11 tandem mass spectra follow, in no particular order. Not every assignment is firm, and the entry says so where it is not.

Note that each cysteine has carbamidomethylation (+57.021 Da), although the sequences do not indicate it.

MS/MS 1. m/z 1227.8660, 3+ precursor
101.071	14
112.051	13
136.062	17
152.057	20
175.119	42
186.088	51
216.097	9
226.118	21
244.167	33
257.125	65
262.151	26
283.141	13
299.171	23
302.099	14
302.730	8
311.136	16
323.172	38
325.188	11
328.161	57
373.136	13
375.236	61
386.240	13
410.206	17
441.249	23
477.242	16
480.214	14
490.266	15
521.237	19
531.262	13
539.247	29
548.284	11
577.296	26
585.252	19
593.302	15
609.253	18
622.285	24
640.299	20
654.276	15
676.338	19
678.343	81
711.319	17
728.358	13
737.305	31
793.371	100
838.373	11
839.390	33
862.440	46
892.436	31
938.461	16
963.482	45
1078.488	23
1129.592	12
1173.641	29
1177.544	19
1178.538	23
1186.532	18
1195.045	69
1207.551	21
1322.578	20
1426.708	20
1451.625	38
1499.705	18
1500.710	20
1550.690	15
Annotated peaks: 101.071 is immonium Q, 175.119 is y1, 186.088 is b2, 216.097 is internal QS, 226.118 is internal QP, 257.125 is b3, 262.151 is y2, 299.171 is internal AQV, 311.136 is b4-NH3, 323.172 is internal QPP, 328.161 is b4, 375.236 is y3, 410.206 is internal PPQS, 441.249 is b5, 490.266 is y4, 539.247 is internal PPQSE, 577.296 is y5, 585.252 is internal PTEEQ, 640.299 is internal PPQSET, 678.343 is y6, 793.371 is y7, 892.436 is y8, 938.461 is b10-H3PO4, 963.482 is y9, 1078.488 is y10, 1186.532 is y22-NH3²⁺, 1195.045 is y22²⁺, 1207.551 is y11, 1322.578 is y12, 1451.625 is y13, 1550.690 is y14
Ranking:
* ANAAITS[Phospho]PTEEQPPQSETAQVEDEDAVDTSDLSR	0.85
* ANAAITSPT[Phospho]EEQPPQSETAQVEDEDAVDTSDLSR	0.05
* ANAAIT[Phospho]SPTEEQPPQSETAQVEDEDAVDTSDLSR	0.05
The site of the modification is ambiguous.
PTMs: phosphorylation on S7; Theoretical neutral mass: 3680.5850 Da; Precursor error: -2.4 ppm; Intensity explained: 63%; Cleavages seen: 19 of 33

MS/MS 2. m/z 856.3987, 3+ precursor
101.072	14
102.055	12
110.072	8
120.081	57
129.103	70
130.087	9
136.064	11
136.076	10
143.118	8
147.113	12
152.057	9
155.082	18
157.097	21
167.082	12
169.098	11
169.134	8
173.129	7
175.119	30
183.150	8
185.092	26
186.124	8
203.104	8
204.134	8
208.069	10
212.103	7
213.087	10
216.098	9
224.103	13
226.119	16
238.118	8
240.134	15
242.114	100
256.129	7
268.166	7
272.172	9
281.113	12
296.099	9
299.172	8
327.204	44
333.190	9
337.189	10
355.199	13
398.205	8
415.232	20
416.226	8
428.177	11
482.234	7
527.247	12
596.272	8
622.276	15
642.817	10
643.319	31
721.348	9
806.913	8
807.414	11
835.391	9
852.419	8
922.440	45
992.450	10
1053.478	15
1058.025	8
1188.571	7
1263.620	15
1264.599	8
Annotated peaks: 101.072 is immonium Q, 136.076 is immonium Y, 157.097 is a2, 167.082 is b2-H2O, 175.119 is y1, 185.092 is b2, 224.103 is b3-H2O, 242.114 is b3, 268.166 is internal PGL, 327.204 is a4, 337.189 is b4-H2O, 355.199 is b4, 428.177 is internal PDTN, 527.247 is y9²⁺, 596.272 is y5, 922.440 is y8, 992.450 is y17-NH3²⁺, 1053.478 is y9, 1058.025 is y19-H3PO4²⁺, 1263.620 is y11
Ranking:
* SPGLPDTNVKQS[Phospho]PIMPTQGYSNR	0.85
* other	0.15
PTMs: phosphorylation on S12; Theoretical neutral mass: 2566.1887 Da; Precursor error: -5.6 ppm; Intensity explained: 43%; Cleavages seen: 8 of 22

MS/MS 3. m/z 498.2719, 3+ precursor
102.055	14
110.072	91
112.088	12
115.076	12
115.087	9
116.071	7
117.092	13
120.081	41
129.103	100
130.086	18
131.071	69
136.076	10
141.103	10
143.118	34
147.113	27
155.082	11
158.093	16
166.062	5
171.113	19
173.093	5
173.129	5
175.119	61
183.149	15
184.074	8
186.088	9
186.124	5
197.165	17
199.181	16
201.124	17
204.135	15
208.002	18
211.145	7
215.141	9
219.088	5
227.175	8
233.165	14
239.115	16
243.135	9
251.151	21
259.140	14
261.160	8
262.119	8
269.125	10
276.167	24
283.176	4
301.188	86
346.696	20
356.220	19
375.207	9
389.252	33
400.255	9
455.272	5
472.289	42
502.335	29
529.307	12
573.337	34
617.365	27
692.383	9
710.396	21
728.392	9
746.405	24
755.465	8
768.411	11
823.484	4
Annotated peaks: 102.055 is immonium E, 112.088 is immonium R-NH3, 120.081 is immonium F, 158.093 is y1-NH3, 175.119 is y1, 186.124 is y3-H2O²⁺, 233.165 is a2, 259.140 is y2-NH3, 261.160 is b2, 276.167 is y2, 375.207 is b3, 389.252 is y3, 502.335 is y4, 617.365 is y5, 728.392 is y6-H2O, 746.405 is y6
Ranking:
* LFNATTVEDLITR	0.99
PTMs: none; Theoretical neutral mass: 1491.7933 Da; Precursor error: +0.4 ppm; Intensity explained: 27%; Cleavages seen: 8 of 12

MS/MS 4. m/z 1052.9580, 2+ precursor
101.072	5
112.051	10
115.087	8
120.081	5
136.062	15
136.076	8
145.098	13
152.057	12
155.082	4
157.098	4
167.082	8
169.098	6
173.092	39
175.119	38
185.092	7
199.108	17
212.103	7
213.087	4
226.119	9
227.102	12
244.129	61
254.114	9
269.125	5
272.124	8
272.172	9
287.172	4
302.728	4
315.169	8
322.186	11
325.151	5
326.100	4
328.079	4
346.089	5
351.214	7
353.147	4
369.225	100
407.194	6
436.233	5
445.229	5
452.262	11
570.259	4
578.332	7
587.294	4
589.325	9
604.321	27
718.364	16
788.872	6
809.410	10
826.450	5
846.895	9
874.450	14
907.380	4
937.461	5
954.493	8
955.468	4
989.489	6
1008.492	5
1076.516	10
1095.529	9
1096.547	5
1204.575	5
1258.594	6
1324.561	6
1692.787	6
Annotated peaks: 101.072 is immonium Q, 136.076 is immonium Y, 145.098 is a2, 155.082 is b2-H2O, 157.098 is internal PS-CO, 167.082 is internal PS-H2O, 169.098 is internal AP, 173.092 is b2, 175.119 is y1, 185.092 is internal PS, 226.119 is b3-H2O, 244.129 is b3, 254.114 is internal PSS-H2O, 272.124 is internal PSS, 272.172 is y2, 287.172 is a4, 315.169 is b4, 351.214 is y3-H2O, 369.225 is y3, 452.262 is y4-H3PO4, 589.325 is y5-H3PO4, 809.410 is y7-H3PO4, 846.895 is y15-H3PO4²⁺, 907.380 is y7, 937.461 is y8-H3PO4, 1008.492 is y9-H3PO4, 1095.529 is y10-H3PO4, 1258.594 is y11-H3PO4, 1692.787 is y15-H3PO4
Ranking:
* TAAAPSSYYSAQGYHT[Phospho]PPR	0.99
PTMs: phosphorylation on T16; Theoretical neutral mass: 2103.9051 Da; Precursor error: -1.8 ppm; Intensity explained: 61%; Cleavages seen: 7 of 18

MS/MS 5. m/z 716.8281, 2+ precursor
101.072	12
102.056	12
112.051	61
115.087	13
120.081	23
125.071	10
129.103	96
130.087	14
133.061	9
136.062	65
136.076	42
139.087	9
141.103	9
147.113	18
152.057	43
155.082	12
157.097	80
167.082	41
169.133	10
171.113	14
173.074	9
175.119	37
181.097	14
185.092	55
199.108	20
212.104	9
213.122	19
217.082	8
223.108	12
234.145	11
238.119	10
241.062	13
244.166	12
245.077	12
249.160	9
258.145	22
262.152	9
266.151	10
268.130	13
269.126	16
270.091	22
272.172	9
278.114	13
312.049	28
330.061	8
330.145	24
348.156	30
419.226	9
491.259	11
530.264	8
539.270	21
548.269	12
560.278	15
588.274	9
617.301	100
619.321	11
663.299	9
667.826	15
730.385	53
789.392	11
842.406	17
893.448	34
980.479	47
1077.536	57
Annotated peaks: 101.072 is immonium Q, 129.103 is a2, 136.076 is immonium Y, 139.087 is b2-H2O, 157.097 is b2, 167.082 is internal PS-H2O, 171.113 is internal LG, 175.119 is y1, 181.097 is internal TP-H2O, 185.092 is internal PS, 199.108 is internal TP, 258.145 is b3, 262.152 is y2, 330.145 is internal PSY-H2O, 348.156 is internal PSY, 491.259 is y4, 539.270 is y10-H3PO4²⁺, 560.278 is y5-H3PO4, 617.301 is y6-H3PO4, 730.385 is y7-H3PO4, 893.448 is y8-H3PO4, 980.479 is y9-H3PO4, 1077.536 is y10-H3PO4
Ranking:
* GVTPSYLGS[Phospho]QTSR	0.95
PTMs: phosphorylation on S9; Theoretical neutral mass: 1431.6395 Da; Precursor error: +1.5 ppm; Intensity explained: 57%; Cleavages seen: 5 of 12

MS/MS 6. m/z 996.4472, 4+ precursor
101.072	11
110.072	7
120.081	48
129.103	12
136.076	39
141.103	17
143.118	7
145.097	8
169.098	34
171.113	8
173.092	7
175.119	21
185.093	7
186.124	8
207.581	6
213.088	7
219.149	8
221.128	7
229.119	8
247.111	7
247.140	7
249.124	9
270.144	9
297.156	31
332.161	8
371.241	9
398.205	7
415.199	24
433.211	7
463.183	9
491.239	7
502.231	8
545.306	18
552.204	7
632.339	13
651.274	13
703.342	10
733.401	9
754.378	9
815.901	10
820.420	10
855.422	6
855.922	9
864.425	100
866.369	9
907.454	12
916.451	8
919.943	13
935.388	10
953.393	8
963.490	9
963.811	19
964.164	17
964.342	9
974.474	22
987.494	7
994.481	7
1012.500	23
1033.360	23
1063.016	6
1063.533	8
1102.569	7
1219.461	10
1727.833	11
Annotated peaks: 101.072 is immonium Q, 110.072 is immonium H, 120.081 is immonium F, 136.076 is immonium Y, 141.103 is internal PA-CO, 169.098 is internal PA, 175.119 is y1, 185.093 is internal SP, 221.128 is internal TF-CO, 229.119 is internal VE, 249.124 is internal TF, 270.144 is internal TPA, 297.156 is internal PAQ, 332.161 is internal PAY, 398.205 is internal TPAQ, 433.211 is internal PAYT, 491.239 is y4, 552.204 is b5-H3PO4, 651.274 is b6-H3PO4, 815.901 is y14²⁺, 855.422 is y15-H2O²⁺, 855.922 is y15-H2O²⁺ 13C, 864.425 is y15²⁺, 866.369 is b9-H3PO4, 919.943 is y16-NH3²⁺, 953.393 is b10-H3PO4, 964.342 is b9, 974.474 is y8, 1012.500 is y18²⁺, 1033.360 is b10-H2O, 1063.016 is y19²⁺, 1102.569 is y9, 1219.461 is b12, 1727.833 is y15
Ranking:
* [Acetyl]-SESHS[Phospho]VSGASPAYTFVETPAQPPSNTEKPKEECGVR	0.40
* [Acetyl]-SES[Phospho]HSVSGASPAYTFVETPAQPPSNTEKPKEECGVR	0.20
* [Acetyl]-S[Phospho]ESHSVSGASPAYTFVETPAQPPSNTEKPKEECGVR	0.20
* [Acetyl]-SESHSVS[Phospho]GASPAYTFVETPAQPPSNTEKPKEECGVR	0.05
The site of the modification is ambiguous.

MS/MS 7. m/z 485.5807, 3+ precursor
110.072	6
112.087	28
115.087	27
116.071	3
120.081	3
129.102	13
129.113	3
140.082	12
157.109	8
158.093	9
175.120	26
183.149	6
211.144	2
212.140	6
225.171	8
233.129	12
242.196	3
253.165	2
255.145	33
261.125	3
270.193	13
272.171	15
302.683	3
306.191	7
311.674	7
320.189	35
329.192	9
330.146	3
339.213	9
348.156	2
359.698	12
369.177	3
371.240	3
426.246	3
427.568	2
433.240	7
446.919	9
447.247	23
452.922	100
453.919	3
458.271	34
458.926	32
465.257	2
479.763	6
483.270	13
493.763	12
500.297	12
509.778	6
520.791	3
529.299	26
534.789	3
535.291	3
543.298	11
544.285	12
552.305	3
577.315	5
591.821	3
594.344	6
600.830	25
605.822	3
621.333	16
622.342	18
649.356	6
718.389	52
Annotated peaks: 112.087 is immonium R-NH3, 129.113 is a1, 157.109 is y1-H2O, 158.093 is y1-NH3, 175.120 is y1, 233.129 is internal PY-CO, 242.196 is a2, 253.165 is b2-NH3, 255.145 is y2-NH3, 261.125 is internal PY, 270.193 is b2, 272.171 is y2, 320.189 is b6-H3PO4²⁺, 330.146 is internal PYS-H2O, 339.213 is b3-H3PO4, 348.156 is internal PYS, 359.698 is y6²⁺, 369.177 is b6²⁺, 371.240 is y3, 426.246 is b4-H3PO4, 452.922 is parent-H3PO4³⁺, 458.271 is y4, 483.270 is b5-H3PO4, 493.763 is b9-H3PO4²⁺, 509.778 is y9²⁺, 543.298 is b10-H3PO4²⁺, 544.285 is y10-H3PO4²⁺, 591.821 is b11-H3PO4²⁺, 600.830 is y11-H3PO4²⁺, 621.333 is y5, 718.389 is y6
Ranking:
* RLS[Phospho]SGRPYSVPR	0.95
PTMs: phosphorylation on S3; Theoretical neutral mass: 1453.7191 Da; Precursor error: +0.8 ppm; Intensity explained: 64%; Cleavages seen: 8 of 11

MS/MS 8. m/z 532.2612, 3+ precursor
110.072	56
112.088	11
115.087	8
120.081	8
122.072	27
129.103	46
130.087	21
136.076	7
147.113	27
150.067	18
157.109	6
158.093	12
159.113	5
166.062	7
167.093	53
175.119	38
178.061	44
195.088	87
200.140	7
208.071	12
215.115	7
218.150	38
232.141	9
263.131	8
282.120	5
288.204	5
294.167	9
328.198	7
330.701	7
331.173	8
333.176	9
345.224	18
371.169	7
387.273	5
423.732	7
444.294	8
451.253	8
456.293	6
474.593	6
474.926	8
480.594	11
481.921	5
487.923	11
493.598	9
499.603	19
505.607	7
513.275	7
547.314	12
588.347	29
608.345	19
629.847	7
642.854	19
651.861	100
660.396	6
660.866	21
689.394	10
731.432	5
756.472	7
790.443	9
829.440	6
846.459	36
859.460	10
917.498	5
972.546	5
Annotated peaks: 110.072 is immonium H, 112.088 is immonium R-NH3, 157.109 is y1-H2O, 158.093 is y1-NH3, 167.093 is a2, 175.119 is y1, 195.088 is b2, 215.115 is y2-NH3, 232.141 is y2, 263.131 is b5²⁺, 282.120 is b3, 328.198 is y3-NH3, 331.173 is internal SSR, 345.224 is y3, 444.294 is y4, 499.603 is parent-H3PO4³⁺, 588.347 is y6, 608.345 is y12-H3PO4²⁺, 651.861 is y13-H3PO4²⁺, 689.394 is y7, 790.443 is y8, 859.460 is y9-H3PO4, 972.546 is y10-H3PO4
Ranking:
* GHSSRLS[Phospho]TTGSVLGR	0.80
* GHSS[Phospho]RLSTTGSVLGR	0.15
* GHSSRLST[Phospho]TGSVLGR	0.05
The site of the modification is ambiguous.

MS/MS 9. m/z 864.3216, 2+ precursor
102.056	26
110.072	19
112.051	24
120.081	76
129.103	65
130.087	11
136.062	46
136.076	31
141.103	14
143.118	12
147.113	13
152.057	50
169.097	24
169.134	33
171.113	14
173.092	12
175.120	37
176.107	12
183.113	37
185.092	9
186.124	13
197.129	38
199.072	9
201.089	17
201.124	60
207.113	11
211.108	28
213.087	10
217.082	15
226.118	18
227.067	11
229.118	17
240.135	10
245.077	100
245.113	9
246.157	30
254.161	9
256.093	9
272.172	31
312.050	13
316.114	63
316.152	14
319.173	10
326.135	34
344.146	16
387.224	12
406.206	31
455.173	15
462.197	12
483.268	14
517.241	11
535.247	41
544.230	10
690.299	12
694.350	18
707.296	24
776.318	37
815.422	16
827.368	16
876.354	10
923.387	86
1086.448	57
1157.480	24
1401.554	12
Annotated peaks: 102.056 is a1, 120.081 is immonium F, 136.076 is immonium Y, 173.092 is internal EA-CO, 175.120 is y1, 199.072 is internal ES-H2O, 201.089 is internal EA, 201.124 is a2, 211.108 is b2-H2O, 217.082 is internal ES, 227.067 is internal DE-H2O, 229.118 is b2, 245.077 is internal DE, 316.114 is internal DEA, 316.152 is a3, 319.173 is y3, 326.135 is b3-H2O, 344.146 is b3, 406.206 is y4, 455.173 is b4-H2O, 462.197 is y9-H3PO4²⁺, 517.241 is y5-H2O, 535.247 is y5, 544.230 is b5, 707.296 is b6, 776.318 is y8-H3PO4, 923.387 is b8-H3PO4, 1086.448 is y10-H3PO4, 1157.480 is y11-H3PO4, 1401.554 is y13-H3PO4
Ranking:
* EVDEAYFS[Phospho]GDESGSR	0.99
PTMs: phosphorylation on S8; Theoretical neutral mass: 1726.6360 Da; Precursor error: -4.2 ppm; Intensity explained: 58%; Cleavages seen: 8 of 14

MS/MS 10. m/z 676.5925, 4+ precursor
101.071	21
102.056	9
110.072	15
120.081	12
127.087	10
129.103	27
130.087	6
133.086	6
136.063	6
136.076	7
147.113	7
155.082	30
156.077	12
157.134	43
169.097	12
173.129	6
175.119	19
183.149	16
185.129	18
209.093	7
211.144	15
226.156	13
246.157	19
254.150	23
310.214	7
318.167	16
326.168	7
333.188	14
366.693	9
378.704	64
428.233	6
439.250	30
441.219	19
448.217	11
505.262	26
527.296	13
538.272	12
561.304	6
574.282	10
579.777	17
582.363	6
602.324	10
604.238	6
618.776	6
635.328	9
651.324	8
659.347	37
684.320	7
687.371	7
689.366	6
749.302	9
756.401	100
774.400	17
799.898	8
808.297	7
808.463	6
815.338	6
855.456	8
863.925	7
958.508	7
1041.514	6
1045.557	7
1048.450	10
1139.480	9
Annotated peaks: 102.056 is immonium E, 175.119 is y1, 246.157 is y2, 254.150 is internal PGV, 310.214 is internal PIV, 318.167 is b7-H3PO4²⁺, 366.693 is b8-H3PO4²⁺, 378.704 is y8²⁺, 428.233 is y9²⁺, 441.219 is b5-H3PO4, 527.296 is y5-H2O, 538.272 is b6-H3PO4, 602.324 is y6, 618.776 is b12-H2O²⁺, 635.328 is b7-H3PO4, 659.347 is y7, 684.320 is b13²⁺, 756.401 is y8, 1139.480 is b11-H2O
Ranking:
* ASRGS[Phospho]PPPPETPIVEPGVVPGGGIEAR	0.75
* AS[Phospho]RGSPPPPETPIVEPGVVPGGGIEAR	0.10
The site of the modification is ambiguous.

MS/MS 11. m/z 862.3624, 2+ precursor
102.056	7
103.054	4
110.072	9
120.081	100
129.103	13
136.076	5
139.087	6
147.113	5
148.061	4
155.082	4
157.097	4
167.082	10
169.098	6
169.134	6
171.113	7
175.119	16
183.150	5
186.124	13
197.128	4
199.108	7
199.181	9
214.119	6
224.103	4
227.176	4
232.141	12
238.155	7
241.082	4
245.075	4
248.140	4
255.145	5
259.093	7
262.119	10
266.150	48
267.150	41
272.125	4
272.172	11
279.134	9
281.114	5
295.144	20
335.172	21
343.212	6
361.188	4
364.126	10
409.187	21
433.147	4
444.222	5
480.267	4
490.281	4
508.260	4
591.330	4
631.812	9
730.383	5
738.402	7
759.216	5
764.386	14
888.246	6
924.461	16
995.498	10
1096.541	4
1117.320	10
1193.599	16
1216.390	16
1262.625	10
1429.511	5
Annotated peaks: 102.056 is immonium E, 120.081 is immonium F, 167.082 is b2-H3PO4, 169.098 is internal AP, 169.134 is internal PV-CO, 171.113 is internal PT-CO, 175.119 is y1, 197.128 is internal PV, 199.108 is internal PT, 255.145 is y2-NH3, 266.150 is b3-H3PO4, 272.172 is y2, 343.212 is y3, 364.126 is b3, 433.147 is b4-H3PO4, 490.281 is y4, 591.330 is y5, 631.812 is y12-H3PO4²⁺, 738.402 is y6, 924.461 is y8, 995.498 is y9, 1096.541 is y10, 1193.599 is y11, 1262.625 is y12-H3PO4
Ranking:
* S[Phospho]PVS[Phospho]PTAGEFTFAPR	0.99
PTMs: phosphorylation on S1 and phosphorylation on S4; Theoretical neutral mass: 1722.7056 Da; Precursor error: +2.7 ppm; Intensity explained: 49%; Cleavages seen: 11 of 14

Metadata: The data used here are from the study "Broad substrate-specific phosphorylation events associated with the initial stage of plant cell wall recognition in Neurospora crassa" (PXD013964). The sample derives from Neurospora crassa. Digestion was done with trypsin. Which instrument? Q Exactive.